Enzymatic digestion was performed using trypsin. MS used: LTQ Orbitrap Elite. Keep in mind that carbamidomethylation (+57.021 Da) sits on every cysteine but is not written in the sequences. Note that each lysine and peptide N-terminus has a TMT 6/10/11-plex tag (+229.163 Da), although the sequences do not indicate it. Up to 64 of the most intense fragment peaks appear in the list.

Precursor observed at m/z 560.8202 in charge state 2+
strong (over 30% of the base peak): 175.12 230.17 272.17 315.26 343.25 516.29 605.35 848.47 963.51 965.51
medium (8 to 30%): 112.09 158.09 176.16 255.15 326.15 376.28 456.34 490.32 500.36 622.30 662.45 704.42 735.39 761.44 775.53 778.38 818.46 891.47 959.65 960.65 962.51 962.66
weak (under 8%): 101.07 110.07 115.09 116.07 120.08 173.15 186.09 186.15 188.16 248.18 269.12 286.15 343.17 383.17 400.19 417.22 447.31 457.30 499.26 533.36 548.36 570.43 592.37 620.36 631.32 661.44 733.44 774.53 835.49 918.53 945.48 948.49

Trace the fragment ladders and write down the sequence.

Precursor record: m/z 560.8202 | charge 2+ | neutral mass 1119.626 Da.

y ladder, read from the C-terminal end, beginning with water plus a proton (19.018):
y1 175.12: +156.10 = R
y 417.22: +242.10 = a gap that may be N + Q (this step gives no order)
y 516.29: +99.07 = V
y 631.32: +115.03 = D
y 778.38: +147.06 = F
Subtract the last y ion from the whole peptide (MH+): 342.25 = L/I with the terminal +229.16

b-ion series, N-terminus onward, starting at 1.007 (a proton):
b1 343.25: +342.24 = L/I with the terminal +229.16
b2 490.32: +147.07 = F
b3 605.35: +115.03 = D
b4 704.42: +99.07 = V
b5 761.44: +57.02 = G
b6 818.46: +57.02 = G
Whole peptide (MH+, less water) minus the last b ion: 284.16 = a gap that may be Q + R (this step gives no order)

The complement of y 175.12 lies 128.06 from b 818.46: Q

Peptide match LFDVGGQR; calc. mass 1119.624 Da. These steps cannot tell L from I.

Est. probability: 99%
Ions assigned: immonium Q at 101.07; immonium R-NH3 at 112.09; immonium F at 120.08; y1-NH3+ at 158.09; y1+ at 175.12; int. GQ at 186.09; intact tag at 230.17; y2-NH3+ at 286.15; a1+ at 315.26; y3-NH3+ at 343.17; b1+ at 343.25; y4-NH3+ at 400.19; y4+ at 417.22; b2+ at 490.32; y5-NH3+ at 499.26; y5+ at 516.29; b3+ at 605.35; y6+ at 631.32; b4+ at 704.42; a5+ at 733.44; b5+ at 761.44; y7+ at 778.38; b6+ at 818.46